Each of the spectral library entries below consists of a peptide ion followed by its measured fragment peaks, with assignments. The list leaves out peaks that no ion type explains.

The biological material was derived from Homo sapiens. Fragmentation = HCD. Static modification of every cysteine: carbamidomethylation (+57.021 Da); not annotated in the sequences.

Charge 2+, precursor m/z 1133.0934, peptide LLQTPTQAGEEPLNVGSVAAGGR
'101.0710','43' "immonium Q";
'158.0921','7' "y1-NH3";
'175.1190','20' "y1";
'199.1804','30' "a2";
'200.1025','12' "AAG internal";
'227.1752','23' "b2";
'242.1499','17' "VAA internal";
'244.1299','7' "VGS internal";
'289.1612','22' "y3";
'309.1561','30' "QTP-H2O internal";
'327.1662','24' "QTP internal";
'343.1975','11' "LQT internal";
'355.2346','18' "b3";
'398.2031','8' "PTQA internal";
'428.2149','9' "QTPT internal";
'431.2360','26' "y5";
'530.3058','13' "y6";
'674.3574','39' "y8";
'773.4288','17' "y9";
'887.4708','14' "y10";
'1097.6051','100' "y12";
'1226.6498','26' "y13";
'1412.7207','19' "y15";
'1483.7494','18' "y16"
Chance of being right: 0.99

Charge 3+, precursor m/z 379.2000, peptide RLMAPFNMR
'112.0874','3' "immonium R-NH3";
'120.0806','6' "immonium F";
'157.1081','6' "y1-H2O";
'158.0923','5' "y1-NH3";
'175.1186','19' "y1";
'217.1329','14' "PF-CO internal";
'218.0957','3' "NM-CO internal";
'242.1973','7' "a2";
'245.1283','3' "PF internal";
'246.0901','2' "NM internal";
'253.1643','5' "b2-NH3";
'262.1182','4' "FN internal";
'270.1916','22' "b2";
'289.1324','6' "y2-NH3";
'306.1585','13' "y2";
'332.6642','13' "y5++";
'359.1705','5' "PFN internal";
'373.2370','21' "a3";
'383.2216','1' "b3-H2O";
'384.2080','3' "b3-NH3";
'401.2320','45' "b3";
'403.1748','11' "y3-NH3";
'420.2013','46' "y3";
'444.2740','59' "a4";
'472.2694','100' "b4";
'550.2429','5' "y4-NH3";
'567.2700','45' "y4";
'647.2954','3' "y5-NH3";
'664.3228','22' "y5"
Chance of being right: 0.99